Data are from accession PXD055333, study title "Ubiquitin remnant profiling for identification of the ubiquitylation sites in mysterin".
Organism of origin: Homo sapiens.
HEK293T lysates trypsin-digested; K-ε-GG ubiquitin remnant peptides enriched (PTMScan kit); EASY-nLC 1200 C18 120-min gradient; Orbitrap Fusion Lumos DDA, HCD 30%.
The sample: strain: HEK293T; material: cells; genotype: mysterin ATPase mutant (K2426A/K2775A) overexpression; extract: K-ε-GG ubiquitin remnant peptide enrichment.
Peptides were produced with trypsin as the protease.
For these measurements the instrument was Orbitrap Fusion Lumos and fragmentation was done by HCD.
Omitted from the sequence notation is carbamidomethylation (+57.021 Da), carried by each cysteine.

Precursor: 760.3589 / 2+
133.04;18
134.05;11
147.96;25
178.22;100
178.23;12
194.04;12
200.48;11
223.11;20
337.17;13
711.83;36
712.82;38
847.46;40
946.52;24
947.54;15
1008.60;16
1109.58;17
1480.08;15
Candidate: SYCYVSK[GG]EELK
Assignment confidence: likely
Could also be: SYCYVSKEELK[GG] (unlikely)
Protein: Isopentenyl-diphosphate Delta-isomerase 1 (IDI1, Q13907); Protein positions: 170-180
What each peak is under the best match: 133.04 (immonium C(cam)), 223.11 (a2), 847.46 (y6), 946.52 (y7), 1109.58 (y8)